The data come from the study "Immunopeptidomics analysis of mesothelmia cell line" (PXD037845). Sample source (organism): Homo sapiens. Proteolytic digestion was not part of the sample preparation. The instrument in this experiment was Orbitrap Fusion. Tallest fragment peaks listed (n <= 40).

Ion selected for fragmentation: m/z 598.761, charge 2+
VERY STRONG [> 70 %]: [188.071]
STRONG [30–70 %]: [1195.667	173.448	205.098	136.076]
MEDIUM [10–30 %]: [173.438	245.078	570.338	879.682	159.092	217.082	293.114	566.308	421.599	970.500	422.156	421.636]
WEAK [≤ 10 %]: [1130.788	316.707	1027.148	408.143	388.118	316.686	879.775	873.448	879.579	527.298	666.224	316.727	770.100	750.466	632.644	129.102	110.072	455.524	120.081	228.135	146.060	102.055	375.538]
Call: DEYEELNVW (very likely, 95%)
PTMs: none | Calculated monoisotopic mass: 1195.5033 Da | Explained intensity: 26% | Cleavages seen: 4 of 8 | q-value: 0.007 | Taxon: Homo sapiens | Observed mass: 1195.507 Da | Order not fixed by the main ion series: D1-E2, L6-V8
Identified fragments: imm. E 102.055, imm. Y 136.076, imm. W 159.092, y1 205.098, a2 217.082, b2 245.078, b3 408.143, internal EYE 422.156, b5 666.224